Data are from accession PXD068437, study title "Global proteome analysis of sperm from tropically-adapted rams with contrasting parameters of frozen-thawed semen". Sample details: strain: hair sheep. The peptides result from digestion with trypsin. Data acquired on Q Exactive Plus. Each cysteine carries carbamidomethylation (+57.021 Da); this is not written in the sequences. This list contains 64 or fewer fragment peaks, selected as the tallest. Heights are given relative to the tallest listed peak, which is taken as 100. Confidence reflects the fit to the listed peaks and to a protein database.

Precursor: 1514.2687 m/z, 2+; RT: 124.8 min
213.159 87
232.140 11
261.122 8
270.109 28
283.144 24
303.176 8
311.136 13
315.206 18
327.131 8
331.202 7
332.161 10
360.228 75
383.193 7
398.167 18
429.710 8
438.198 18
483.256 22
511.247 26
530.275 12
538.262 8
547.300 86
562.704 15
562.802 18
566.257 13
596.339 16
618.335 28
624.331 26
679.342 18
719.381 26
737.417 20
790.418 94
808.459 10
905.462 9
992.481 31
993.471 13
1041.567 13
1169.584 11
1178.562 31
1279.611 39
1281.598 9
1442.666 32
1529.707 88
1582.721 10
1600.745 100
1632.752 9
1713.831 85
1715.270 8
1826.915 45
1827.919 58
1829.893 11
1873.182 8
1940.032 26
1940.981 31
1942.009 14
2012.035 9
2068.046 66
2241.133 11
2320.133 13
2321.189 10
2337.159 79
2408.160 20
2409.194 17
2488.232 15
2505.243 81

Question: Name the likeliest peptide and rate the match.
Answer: VIFYPAPGDGALLLASYTWSDATAPFAGR
Assignment confidence: 99%
Close rivals: none

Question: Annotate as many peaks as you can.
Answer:
m/z 213.159: b2+
m/z 232.140: y2+
m/z 261.122: int(YP)
m/z 270.109: int(PGD)
m/z 303.176: y3+
m/z 327.131: int(PGDG)
m/z 332.161: int(YPA)
m/z 360.228: b3+
m/z 398.167: int(PGDGA)
m/z 438.198: int(PAPGD)
m/z 530.275: y5-NH3+
m/z 547.300: y5+
m/z 618.335: y6+
m/z 719.381: y7+
m/z 790.418: y8+
m/z 905.462: y9+
m/z 992.481: y10+
m/z 1178.562: y11+
m/z 1279.611: y12+
m/z 1442.666: y13+
m/z 1529.707: y14+
m/z 1582.721: y15-H2O+
m/z 1600.745: y15+
m/z 1713.831: y16+
m/z 1826.915: y17+
m/z 1827.919: y17+ isotope
m/z 2068.046: y20+
m/z 2320.133: y23-NH3+
m/z 2337.159: y23+
m/z 2408.160: y24+
m/z 2488.232: y25-NH3+
m/z 2505.243: y25+

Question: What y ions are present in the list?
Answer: y2, y3, y5, y6, y7, y8, y9, y10, y11, y12, y13, y14, y15, y16, y17, y20, y23, y24 and y25.

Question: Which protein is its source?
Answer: Interleukin 4 induced 1 (IL4I1, A0AC11BKJ6), residues 447 to 475; the same sequence is also encoded elsewhere (other genes: 1).